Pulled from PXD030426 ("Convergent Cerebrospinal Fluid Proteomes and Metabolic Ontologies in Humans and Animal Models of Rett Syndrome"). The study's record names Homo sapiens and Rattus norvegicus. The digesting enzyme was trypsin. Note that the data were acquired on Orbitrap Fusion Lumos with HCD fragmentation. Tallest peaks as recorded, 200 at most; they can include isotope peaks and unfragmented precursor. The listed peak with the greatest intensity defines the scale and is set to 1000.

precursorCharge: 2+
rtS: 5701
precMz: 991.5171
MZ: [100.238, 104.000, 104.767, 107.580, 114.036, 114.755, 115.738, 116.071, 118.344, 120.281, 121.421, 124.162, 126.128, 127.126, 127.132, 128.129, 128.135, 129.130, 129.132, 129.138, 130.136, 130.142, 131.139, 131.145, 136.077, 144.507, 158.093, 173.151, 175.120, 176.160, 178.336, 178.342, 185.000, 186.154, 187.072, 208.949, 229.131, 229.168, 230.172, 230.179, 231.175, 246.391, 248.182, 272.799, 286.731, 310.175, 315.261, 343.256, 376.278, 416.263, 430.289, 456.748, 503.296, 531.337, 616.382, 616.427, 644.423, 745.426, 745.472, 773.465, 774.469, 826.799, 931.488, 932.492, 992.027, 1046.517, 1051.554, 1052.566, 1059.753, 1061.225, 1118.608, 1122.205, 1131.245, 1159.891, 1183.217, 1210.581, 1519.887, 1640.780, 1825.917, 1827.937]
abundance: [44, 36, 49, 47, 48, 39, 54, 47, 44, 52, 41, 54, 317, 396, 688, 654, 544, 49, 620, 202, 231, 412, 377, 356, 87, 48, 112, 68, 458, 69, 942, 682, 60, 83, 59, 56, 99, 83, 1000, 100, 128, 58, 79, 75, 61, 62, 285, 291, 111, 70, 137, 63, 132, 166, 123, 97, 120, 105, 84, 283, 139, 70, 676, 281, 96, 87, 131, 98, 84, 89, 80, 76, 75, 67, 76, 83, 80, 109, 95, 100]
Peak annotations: [(175.120, "y1 +R"), (416.263, "y4 +GLA"), (503.296, "y5 +S"), (616.382, "y6 +I"), (745.426, "y7 +E"), (931.488, "y9 +GE"), (1046.517, "y10 +D"), (343.256, "b1 +[+229.1629]-L"), (430.289, "b2 +S"), (531.337, "b3 +T"), (644.423, "b4 +L"), (773.465, "b5 +E"), (1051.554, "b7 +YD"), (158.093, "y1-NH3"), (229.131, "y2-NH3"), (315.261, "a1"), (616.427, "a4"), (745.472, "a5"), (136.077, "imm. Y"), (230.172, "tag ion"), (126.128, "reporter ion"), (127.126, "reporter ion"), (127.132, "reporter ion"), (128.129, "reporter ion"), (128.135, "reporter ion"), (129.130, "reporter ion"), (129.132, "reporter ion"), (129.138, "reporter ion"), (130.136, "reporter ion"), (130.142, "reporter ion"), (131.139, "reporter ion"), (131.145, "reporter ion"), (231.175, "tag ion M+1"), (774.469, "b5 M+1"), (932.492, "y9 M+1"), (1052.566, "b7 M+1")]
Possible peptides:
1) [+229.1629]-LSTLEYDGEEISGLAR: very high, 99%
Formula: C83[13C]4H141N20[15N]O31
Calculated mass: 1981.0207 Da
Share of listed intensity explained: 69%
Observed mass: 1981.020 Da
Order not fixed by the main ion series: G8-E9, G13-A15